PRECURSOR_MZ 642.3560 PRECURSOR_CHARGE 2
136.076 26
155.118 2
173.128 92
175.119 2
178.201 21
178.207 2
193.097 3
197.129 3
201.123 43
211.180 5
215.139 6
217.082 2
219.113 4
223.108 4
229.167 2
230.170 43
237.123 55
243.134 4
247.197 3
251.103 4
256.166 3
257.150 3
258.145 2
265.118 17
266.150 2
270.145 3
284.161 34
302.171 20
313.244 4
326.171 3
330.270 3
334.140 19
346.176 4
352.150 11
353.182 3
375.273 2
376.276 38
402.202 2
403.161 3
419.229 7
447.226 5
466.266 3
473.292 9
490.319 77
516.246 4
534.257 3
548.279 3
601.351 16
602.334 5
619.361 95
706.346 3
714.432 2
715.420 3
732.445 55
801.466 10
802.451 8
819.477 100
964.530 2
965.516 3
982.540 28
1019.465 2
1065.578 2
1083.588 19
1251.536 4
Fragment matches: Imm-Y (136.08), a2 (173.13), int. IT-18 (197.13), b2 (201.12), int. IT (215.14), int. YS-28 (223.11), intact tag (230.17), int. TY-28 (237.12), int. LE (243.13), int. YS (251.10), int. TY (265.12), b3-18 (284.16), b3 (302.17), int. TYS-18 (334.14), int. TYS (352.15), y1 (376.28), b4-18 (447.23), y2-17 (473.29), y2 (490.32), b5-18 (534.26), y3-18 (601.35), y3-17 (602.33), y3 (619.36), y4-18 (714.43), y4-17 (715.42), y4 (732.45), y5-18 (801.47), y5-17 (802.45), y5 (819.48), y6-18 (964.53), y6-17 (965.52), y6 (982.54), y7-18 (1065.58), y7 (1083.59)
Peptide matches: {"SITYSLENK[TMT6plex]": "firm"}
Chemical formula: C54[13C]4H95N12[15N]O19; Mass error: +0.2 ppm; Bonds covered: 7 of 8; Protein match: Proteasome adapter and scaffold protein ECM29 (Ecpas, Q6PDI5); Residues: 1765-1773

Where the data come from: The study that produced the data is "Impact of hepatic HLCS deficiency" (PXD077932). Organism: Mus musculus. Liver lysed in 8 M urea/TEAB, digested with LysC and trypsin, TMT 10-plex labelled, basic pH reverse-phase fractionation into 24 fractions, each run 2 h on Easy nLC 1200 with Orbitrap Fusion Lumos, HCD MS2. The sample: run type: fraction series; material: liver; genotype: Hlcs floxed; time: 24 h fasted; tmt mix: eGFP-injected control and iCre-injected Hlcs liver knockout; fraction: 18. The peptides come from proteins digested with trypsin. The spectra come from Orbitrap Fusion Lumos, and fragmentation was by HCD.